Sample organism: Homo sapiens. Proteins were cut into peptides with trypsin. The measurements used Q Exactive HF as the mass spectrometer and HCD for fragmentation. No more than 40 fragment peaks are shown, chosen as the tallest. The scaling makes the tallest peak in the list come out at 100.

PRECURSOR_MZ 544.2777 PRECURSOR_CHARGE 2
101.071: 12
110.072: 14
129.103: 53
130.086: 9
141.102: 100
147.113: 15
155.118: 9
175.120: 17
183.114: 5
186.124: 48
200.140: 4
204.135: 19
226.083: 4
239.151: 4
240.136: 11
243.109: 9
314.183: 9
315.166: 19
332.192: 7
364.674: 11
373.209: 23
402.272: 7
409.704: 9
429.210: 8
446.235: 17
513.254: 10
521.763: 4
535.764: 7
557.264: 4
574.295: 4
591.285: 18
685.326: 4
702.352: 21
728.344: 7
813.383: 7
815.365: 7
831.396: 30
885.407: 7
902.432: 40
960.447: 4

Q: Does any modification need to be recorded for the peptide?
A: Yes, as follows: carbamidomethylation on the N-terminus.

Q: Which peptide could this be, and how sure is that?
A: [Carbamidomethyl]-KAEGAQNQGK
ID confidence: probable
Not ruled out: K[Carbamidomethyl]AEGAQNQGK (unlikely)
The site of the modification is ambiguous.

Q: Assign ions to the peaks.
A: 147.113 = y1, 204.135 = y2, 332.192 = y3, 446.235 = y4, 574.295 = y5, 702.352 = y7, 831.396 = y8, 902.432 = y9, 186.124 = b1, 129.103 = y1-18, 130.086 = y1-17, 314.183 = y3-18, 315.166 = y3-17, 429.210 = y4-17, 557.264 = y5-17, 685.326 = y7-17, 813.383 = y8-18, 885.407 = y9-17, 239.151 = b2-18, 240.136 = b2-17, 535.764 = precursor-17^2, 243.109 = int. QN, 101.071 = imm(Q)

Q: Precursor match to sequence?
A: Against the calculated m/z of 544.2782, the error is -0.9 ppm.

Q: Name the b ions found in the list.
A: b1.